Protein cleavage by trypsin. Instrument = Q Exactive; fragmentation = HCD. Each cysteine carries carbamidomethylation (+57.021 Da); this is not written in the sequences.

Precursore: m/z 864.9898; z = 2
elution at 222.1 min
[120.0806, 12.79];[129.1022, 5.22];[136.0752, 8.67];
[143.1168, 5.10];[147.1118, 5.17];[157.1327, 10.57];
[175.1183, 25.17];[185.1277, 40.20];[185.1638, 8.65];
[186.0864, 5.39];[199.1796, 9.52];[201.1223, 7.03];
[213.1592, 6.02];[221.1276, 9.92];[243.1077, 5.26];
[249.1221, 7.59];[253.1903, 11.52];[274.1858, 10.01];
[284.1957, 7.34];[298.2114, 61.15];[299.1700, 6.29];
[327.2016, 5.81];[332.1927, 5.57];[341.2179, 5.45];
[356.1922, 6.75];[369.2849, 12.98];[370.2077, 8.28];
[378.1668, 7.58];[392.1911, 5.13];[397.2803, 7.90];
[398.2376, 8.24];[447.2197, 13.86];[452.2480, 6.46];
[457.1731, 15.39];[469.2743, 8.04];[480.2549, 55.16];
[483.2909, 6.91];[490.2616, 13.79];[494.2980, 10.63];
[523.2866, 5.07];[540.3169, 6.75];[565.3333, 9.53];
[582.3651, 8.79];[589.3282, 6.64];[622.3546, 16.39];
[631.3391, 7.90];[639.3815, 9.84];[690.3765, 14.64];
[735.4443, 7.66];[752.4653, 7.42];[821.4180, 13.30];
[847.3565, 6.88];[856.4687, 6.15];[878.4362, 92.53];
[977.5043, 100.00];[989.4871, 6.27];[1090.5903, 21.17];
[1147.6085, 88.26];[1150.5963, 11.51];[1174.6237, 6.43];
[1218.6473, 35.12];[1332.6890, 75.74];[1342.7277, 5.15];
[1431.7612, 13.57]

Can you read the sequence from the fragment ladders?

The neutral mass of the precursor (m/z 864.9898, 2+) is 1727.965 Da.

The y series is read from the C-terminus and starts from water plus a proton (19.018):
y1 175.1183: +156.1005 = R
y2 274.1858: +99.0675 = V
y4 490.2616: +216.0758 = a mass that would fit D + T, or E + S
y5 589.3282: +99.0666 = V
y6 690.3765: +101.0483 = T
y7 821.4180: +131.0415 = M
y8 878.4362: +57.0182 = G
y9 977.5043: +99.0681 = V
y10 1090.5903: +113.0860 = L/I
y11 1147.6085: +57.0182 = G
y12 1218.6473: +71.0388 = A
y13 1332.6890: +114.0417 = N
y14 1431.7612: +99.0722 = V
Step from the final y ion to the whole peptide (MH+): 297.21 = a gap, left open

b ladder, read from the N-terminal end, beginning with a proton (1.007):
b2 185.1277: +184.1204 = a mass that would fit A + L/I
b3 298.2114: +113.0837 = L/I
b4 397.2803: +99.0689 = V
b6 582.3651: +185.0848 = a mass that would fit A + N, or G + Q
b7 639.3815: +57.0164 = G
b8 752.4653: +113.0838 = L/I

So far the sequence reads <184.1204>LVNAGLVGMTV<216.0758>VR, with masses in place of the unread parts. Each L may be isoleucine.

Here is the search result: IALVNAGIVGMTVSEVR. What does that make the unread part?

Gap 184.1204 -> IA (184.121)
Gap 216.0758 -> SE (216.075)
The whole peptide comes to 1727.960 Da, against 1727.965 measured.

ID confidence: very strong
Explained peaks:
157.1327,a2
175.1183,y1
185.1277,b2
185.1638,int(LV-CO)
186.0864,int(NA)
201.1223,int(TV)
213.1592,int(LV)
243.1077,int(NAG)
274.1858,y2
284.1957,int(ALV)
298.2114,b3
327.2016,int(LVN)
341.2179,int(AGIV)
356.1922,int(NAGI)
369.2849,a4
397.2803,b4
398.2376,int(ALVN)
480.2549,y9-H2O²⁺
490.2616,y4
494.2980,b5-NH3
565.3333,b6-NH3
582.3651,b6
589.3282,y5
622.3546,b7-NH3
639.3815,b7
690.3765,y6
735.4443,b8-NH3
752.4653,b8
821.4180,y7
856.4687,precursor-NH3²⁺
878.4362,y8
977.5043,y9
1090.5903,y10
1147.6085,y11
1218.6473,y12
1332.6890,y13
1431.7612,y14